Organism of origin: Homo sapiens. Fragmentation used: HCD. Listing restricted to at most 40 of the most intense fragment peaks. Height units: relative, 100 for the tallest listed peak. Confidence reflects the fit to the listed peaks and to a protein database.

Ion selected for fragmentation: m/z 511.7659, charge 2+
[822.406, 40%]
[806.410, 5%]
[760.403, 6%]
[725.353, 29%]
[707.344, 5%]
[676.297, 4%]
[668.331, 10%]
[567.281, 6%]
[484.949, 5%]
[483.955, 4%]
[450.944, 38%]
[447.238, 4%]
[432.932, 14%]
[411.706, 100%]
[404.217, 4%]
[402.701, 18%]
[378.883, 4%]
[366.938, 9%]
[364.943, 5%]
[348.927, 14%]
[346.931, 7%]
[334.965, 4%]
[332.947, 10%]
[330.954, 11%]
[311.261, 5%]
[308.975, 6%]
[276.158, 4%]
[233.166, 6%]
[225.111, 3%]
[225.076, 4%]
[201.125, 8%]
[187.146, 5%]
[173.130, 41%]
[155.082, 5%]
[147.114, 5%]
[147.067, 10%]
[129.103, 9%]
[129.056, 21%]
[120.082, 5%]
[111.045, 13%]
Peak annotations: y1+ (147.114); y2+ (276.158); y3+ (404.217); y4+ (567.281); y5+ (668.331); y6+ (725.353); y7+ (822.406); y7++ (411.706); b2+ (201.125); y1-H2O+ (129.103); y6-H2O+ (707.344); y7-H2O++ (402.701); a2+ (173.130); internal PG (155.082); internal PGTYQE (676.297)
Sequence: SIPGTYQEK
Confidence in the match: near certain
Modifications: none
Error: +9.0 ppm
Explained intensity: 57%
Source protein: Centrosomal protein of 72 kDa (CEP72, Q9P209)
Protein positions: 34-42
Protein's organism: Homo sapiens
Order taken from the database: S1-I2